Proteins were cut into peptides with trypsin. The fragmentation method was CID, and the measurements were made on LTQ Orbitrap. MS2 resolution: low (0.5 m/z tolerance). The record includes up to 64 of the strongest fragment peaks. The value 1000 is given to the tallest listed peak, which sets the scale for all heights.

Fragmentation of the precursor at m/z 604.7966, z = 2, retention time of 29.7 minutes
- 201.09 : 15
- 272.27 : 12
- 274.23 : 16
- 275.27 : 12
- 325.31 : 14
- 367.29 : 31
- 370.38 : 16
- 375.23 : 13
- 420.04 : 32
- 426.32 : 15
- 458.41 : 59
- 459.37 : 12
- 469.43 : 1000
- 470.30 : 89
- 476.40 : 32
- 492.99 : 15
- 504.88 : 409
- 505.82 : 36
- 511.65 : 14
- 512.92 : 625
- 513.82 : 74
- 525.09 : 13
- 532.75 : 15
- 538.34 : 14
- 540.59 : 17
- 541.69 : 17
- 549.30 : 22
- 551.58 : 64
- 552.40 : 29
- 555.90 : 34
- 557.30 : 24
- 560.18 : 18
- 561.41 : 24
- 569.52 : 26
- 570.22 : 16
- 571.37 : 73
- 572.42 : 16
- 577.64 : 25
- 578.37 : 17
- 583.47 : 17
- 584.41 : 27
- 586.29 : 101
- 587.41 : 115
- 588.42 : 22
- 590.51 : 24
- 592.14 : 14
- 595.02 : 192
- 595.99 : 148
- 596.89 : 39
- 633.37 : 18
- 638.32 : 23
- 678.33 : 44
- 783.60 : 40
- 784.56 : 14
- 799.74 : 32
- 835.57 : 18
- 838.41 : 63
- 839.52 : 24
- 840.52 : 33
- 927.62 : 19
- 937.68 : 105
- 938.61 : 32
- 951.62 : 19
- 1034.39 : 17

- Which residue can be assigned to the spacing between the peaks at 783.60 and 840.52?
  The two peaks differ by 56.92; this matches glycine (G), residue mass 57.02.

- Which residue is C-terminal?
  Residue: arginine (R).

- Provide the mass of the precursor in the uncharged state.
  1207.579 Da, obtained as 2 × (m/z − 1.00728).

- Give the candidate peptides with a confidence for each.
  AEAPGPDPVAER
Assignment confidence: 0.99

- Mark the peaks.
  469.43 = y9(2+), 504.88 = y10(2+), 569.52 = y11(2+), 571.37 = y5, 572.42 = y5+i, 638.32 = b7, 783.60 = y7, 784.56 = y7+i, 840.52 = y8, 937.68 = y9, 938.61 = y9+i

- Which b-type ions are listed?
  b7.